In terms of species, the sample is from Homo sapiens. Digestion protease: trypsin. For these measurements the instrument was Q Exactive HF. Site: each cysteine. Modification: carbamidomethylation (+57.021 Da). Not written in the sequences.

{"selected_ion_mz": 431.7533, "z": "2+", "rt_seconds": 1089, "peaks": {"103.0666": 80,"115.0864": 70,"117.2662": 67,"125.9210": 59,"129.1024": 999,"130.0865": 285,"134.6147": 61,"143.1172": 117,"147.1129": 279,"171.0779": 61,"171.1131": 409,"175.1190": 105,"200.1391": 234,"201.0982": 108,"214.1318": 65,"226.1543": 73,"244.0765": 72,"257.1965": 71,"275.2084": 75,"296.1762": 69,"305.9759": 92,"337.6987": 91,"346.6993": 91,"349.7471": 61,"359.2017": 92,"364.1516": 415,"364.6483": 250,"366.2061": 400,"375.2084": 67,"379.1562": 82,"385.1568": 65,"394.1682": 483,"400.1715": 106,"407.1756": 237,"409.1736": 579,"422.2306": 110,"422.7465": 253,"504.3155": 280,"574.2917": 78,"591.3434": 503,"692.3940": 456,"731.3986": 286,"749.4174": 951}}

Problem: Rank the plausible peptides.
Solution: LGTSGTAKK - 0.99

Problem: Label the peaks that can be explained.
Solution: 129.1024 = y1-H2O | 130.0865 = y1-NH3 | 143.1172 = a2 | 147.1129 = y1 | 171.1131 = b2 | 200.1391 = internal AK | 257.1965 = y2-H2O | 275.2084 = y2 | 296.1762 = y6++ | 337.6987 = y7-H2O++ | 346.6993 = y7++ | 366.2061 = y8-H2O++ | 375.2084 = y8++ | 422.7465 = prec-H2O++ | 504.3155 = y5 | 591.3434 = y6 | 692.3940 = y7 | 731.3986 = y8-H2O | 749.4174 = y8

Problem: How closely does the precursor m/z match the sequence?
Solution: The expected m/z is 431.7533, making the error +0.1 ppm.

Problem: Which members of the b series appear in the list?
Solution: b2.

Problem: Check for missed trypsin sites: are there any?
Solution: 1, on the C-terminal side of K8.